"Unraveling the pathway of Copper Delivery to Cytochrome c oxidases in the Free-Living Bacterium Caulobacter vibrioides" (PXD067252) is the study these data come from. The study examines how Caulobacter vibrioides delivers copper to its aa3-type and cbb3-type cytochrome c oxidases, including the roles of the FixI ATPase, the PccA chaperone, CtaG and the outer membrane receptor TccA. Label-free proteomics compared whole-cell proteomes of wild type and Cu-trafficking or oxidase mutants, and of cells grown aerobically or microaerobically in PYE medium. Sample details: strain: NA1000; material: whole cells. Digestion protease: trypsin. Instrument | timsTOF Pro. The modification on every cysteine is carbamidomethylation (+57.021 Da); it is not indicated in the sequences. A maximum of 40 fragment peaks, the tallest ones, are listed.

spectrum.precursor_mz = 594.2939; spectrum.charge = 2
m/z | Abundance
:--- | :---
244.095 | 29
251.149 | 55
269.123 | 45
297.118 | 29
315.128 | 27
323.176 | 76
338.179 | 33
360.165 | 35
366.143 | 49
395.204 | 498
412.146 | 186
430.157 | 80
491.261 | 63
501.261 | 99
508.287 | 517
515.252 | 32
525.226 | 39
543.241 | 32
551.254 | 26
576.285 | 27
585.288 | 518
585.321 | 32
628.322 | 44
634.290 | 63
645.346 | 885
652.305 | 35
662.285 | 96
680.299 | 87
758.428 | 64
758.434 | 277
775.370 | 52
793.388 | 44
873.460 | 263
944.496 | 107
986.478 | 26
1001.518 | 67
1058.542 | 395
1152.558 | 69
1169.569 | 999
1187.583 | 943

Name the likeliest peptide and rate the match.
EGGADIHLGYR [99%]

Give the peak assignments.
244.095 = b3; 251.149 = int(IH); 297.118 = b4-H2O; 315.128 = b4; 323.176 = y5++; 338.179 = y2; 395.204 = y3; 412.146 = b5-H2O; 430.157 = b5; 491.261 = y4-NH3; 501.261 = y9++; 508.287 = y4; 525.226 = b6-H2O; 543.241 = b6; 585.288 = parent-H2O++; 628.322 = y5-NH3; 645.346 = y5; 652.305 = a7; 662.285 = b7-H2O; 680.299 = b7; 758.428 = y6; 775.370 = b8-H2O; 793.388 = b8; 873.460 = y7; 944.496 = y8; 1001.518 = y9; 1058.542 = y10; 1187.583 = parent

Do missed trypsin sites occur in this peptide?
Missed cleavages: none.

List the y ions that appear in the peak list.
y2, y3, y4, y5, y6, y7, y8, y9 and y10.

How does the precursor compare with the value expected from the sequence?
+0.1 ppm, based on a calculated m/z of 594.2938.

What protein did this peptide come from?
Lipid A 3-O-deacylase PagL (CCNA_03202, A0A0H3CBQ1), residues 55 to 65.